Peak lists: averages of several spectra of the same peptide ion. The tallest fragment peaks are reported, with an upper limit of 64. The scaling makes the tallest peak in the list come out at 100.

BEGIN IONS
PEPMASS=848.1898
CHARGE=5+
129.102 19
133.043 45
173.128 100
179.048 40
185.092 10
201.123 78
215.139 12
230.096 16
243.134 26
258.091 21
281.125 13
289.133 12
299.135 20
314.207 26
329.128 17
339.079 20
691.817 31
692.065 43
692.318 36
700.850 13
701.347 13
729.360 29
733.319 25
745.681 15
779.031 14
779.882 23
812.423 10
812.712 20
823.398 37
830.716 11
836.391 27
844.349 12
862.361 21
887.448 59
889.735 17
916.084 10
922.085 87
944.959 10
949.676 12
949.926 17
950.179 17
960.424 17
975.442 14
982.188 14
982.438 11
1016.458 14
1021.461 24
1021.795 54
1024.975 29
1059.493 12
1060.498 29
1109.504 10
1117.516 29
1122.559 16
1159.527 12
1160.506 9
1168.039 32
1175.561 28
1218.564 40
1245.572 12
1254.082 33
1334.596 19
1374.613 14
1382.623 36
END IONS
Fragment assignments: 700.850 [y12^2], 729.360 [y13^2 +G], 779.882 [y14^2 +T], 823.398 [y15^2 +S], 887.448 [y16^2 +K], 944.959 [y17^2 +D], 1024.975 [y18^2 +C(+57.02)], 1060.498 [y19^2 +A], 1117.516 [y20^2 +N], 1168.039 [y21^2 +T], 779.031 [y21^3], 1218.564 [y22^2 +T], 812.712 [y22^3], 1254.082 [y23^2 +A], 836.391 [y23^3], 889.735 [y24^3 +C(+57.02)], 1382.623 [y25^2 +P], 922.085 [y25^3], 1021.461 [y28^3 +PSN], 201.123 [b2 +SL], 314.207 [b3 +L], 1175.561 [b10], 812.423 [y7-NH3], 1016.458 [y18-NH3^2], 1159.527 [y21-NH3^2], 1245.572 [y23-NH3^2], 173.128 [a2], 185.092 [internal PS], 215.139 [internal LE-CO], 230.096 [internal PC(+57.02)-CO], 243.134 [internal LE], 258.091 [internal PC(+57.02)], 281.125 [internal PSN-H2O], 289.133 [internal C(+57.02)K], 299.135 [internal PSN], 329.128 [internal PC(+57.02)A], 133.043 [Imm-C(cam)], 701.347 [y12^2 M+1], 1021.795 [y28^3 M+1]
Top candidate: SLLESEDC(+57.02)KLPSNPC(+57.02)ATTNAC(+57.02)DKSTGPC(+57.02)ISNPC(+57.02)GLRAR
Estimated confidence: 90%
Modifications: carbamidomethylation on C8, carbamidomethylation on C15, carbamidomethylation on C21, carbamidomethylation on C28 and carbamidomethylation on C33
Elemental formula: C169H282N54O63S5
Source protein: Keratin, type I cuticular Ha3-I (KRT33A, O76009)
Species: Homo sapiens
Order taken from the database: S1-L2, E4-L10, P11-N13, P27-R38

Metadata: Taxon: Homo sapiens. Precursor fragmentation: HCD.